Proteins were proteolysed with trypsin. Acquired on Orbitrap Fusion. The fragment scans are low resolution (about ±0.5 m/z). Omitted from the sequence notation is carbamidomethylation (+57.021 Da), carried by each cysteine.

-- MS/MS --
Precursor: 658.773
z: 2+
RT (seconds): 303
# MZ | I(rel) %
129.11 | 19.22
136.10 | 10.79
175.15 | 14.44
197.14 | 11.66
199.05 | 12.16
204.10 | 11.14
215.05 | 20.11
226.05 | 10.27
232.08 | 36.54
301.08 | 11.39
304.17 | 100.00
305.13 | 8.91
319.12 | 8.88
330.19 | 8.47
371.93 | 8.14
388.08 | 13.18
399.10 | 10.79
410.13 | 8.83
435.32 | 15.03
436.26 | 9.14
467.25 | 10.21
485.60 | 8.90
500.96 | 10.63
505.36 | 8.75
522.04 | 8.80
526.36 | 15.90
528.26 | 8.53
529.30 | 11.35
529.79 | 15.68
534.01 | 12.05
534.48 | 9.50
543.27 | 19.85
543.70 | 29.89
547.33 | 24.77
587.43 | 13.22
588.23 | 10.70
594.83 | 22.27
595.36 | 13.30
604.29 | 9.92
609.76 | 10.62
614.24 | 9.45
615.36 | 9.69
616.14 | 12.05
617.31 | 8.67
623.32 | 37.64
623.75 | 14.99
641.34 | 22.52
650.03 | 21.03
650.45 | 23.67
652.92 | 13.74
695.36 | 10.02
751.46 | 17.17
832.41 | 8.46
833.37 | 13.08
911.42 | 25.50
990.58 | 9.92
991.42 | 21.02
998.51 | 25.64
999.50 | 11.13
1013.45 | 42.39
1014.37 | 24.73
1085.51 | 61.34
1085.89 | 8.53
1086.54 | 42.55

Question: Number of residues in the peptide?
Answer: 11 amino acid residues.

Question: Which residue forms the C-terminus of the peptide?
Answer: Arginine, R.

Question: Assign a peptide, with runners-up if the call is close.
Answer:
1) ACSSCGFKDER: 0.99

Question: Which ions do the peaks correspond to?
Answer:
mz,ion
175.15,y1
204.10,a2
232.08,b2
301.08,b3-H2O
304.17,y2
319.12,b3
388.08,b4-H2O
529.30,y4-H2O
543.27,y9++
547.33,y4
623.32,b6 or y10++
650.03,parent-H2O++
751.46,y6
911.42,y7
998.51,y8
999.50,y8 M+1
1013.45,b9
1014.37,b9 M+1
1085.51,y9

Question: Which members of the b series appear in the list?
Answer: b2, b3 and b9.

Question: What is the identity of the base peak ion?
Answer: Identity of m/z 304.17: y2 - the last 2 residues (ER), charge 1+.

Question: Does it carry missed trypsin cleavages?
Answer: missed=1; after K8.